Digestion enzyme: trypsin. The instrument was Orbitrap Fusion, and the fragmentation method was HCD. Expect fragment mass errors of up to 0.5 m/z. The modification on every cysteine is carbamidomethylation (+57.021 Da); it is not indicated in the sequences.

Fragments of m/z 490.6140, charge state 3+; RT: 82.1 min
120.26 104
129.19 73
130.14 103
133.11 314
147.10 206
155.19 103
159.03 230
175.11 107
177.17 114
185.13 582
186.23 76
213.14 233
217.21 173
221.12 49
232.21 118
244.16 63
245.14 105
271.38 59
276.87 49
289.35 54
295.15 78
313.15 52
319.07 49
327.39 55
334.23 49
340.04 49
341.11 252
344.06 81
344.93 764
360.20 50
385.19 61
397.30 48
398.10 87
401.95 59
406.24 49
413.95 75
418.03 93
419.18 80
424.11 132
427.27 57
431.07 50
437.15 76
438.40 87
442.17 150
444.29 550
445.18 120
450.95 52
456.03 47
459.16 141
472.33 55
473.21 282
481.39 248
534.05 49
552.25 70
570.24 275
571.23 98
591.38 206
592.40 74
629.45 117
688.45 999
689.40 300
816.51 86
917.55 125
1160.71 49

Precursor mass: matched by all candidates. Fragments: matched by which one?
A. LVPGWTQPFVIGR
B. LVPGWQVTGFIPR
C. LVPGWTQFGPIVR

The answer is A, LVPGWTQPFVIGR. b and y ion matches: 13 for A, 9 for B and 11 for C.

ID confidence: very strong
Peak assignments:
159.03,Imm-W
175.11,y1
185.13,a2
213.14,b2
232.21,y2
344.93,y6++
427.27,y4-NH3
444.29,y4
445.18,y4 isotope
459.16,y8++
552.25,y9++
591.38,y5
592.40,y5 isotope
629.45,y11++
688.45,y6
689.40,y6 isotope
816.51,y7
917.55,y8
1160.71,y10